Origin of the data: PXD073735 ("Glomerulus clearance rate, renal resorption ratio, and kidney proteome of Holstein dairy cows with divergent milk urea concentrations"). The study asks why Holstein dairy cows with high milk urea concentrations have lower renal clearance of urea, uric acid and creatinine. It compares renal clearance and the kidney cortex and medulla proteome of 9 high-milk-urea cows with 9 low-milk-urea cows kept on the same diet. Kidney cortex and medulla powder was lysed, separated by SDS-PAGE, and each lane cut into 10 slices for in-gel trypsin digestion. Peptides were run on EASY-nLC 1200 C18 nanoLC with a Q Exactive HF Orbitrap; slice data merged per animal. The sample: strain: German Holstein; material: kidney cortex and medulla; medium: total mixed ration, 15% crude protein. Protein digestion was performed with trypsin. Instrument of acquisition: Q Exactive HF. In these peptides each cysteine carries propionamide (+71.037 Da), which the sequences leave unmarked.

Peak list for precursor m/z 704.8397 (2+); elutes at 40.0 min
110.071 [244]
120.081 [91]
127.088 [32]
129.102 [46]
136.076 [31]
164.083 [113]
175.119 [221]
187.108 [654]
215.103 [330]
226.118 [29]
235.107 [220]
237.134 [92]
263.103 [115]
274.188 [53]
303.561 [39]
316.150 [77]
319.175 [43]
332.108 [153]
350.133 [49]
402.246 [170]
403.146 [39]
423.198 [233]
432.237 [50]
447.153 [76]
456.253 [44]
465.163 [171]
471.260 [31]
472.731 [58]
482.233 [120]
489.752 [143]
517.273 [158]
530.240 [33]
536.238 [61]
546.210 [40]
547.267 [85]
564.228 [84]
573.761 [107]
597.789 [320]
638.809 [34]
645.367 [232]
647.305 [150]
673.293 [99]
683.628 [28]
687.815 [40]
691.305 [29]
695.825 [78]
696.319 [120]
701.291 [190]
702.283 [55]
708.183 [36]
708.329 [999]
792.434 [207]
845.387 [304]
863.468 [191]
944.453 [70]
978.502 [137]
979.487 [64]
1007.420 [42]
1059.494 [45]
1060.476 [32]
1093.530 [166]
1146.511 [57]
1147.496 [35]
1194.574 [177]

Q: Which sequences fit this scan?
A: DVTDDAFKDQVR (99%)

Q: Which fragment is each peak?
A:
immonium F	120.081
y1	175.119
a2	187.108
b2	215.103
y2	274.188
b3	316.150
int(TDD)	332.108
y3	402.246
int(TDDA)	403.146
y7 2+	432.237
y8 2+	489.752
y4	517.273
b5	546.210
y9 2+	547.267
y10 2+	597.789
y11-NH3 2+	638.809
y5	645.367
precursor-H2O 2+	695.825
precursor-NH3 2+	696.319
y6	792.434
y7	863.468
y8	978.502
b9	1007.420
y9	1093.530
y10	1194.574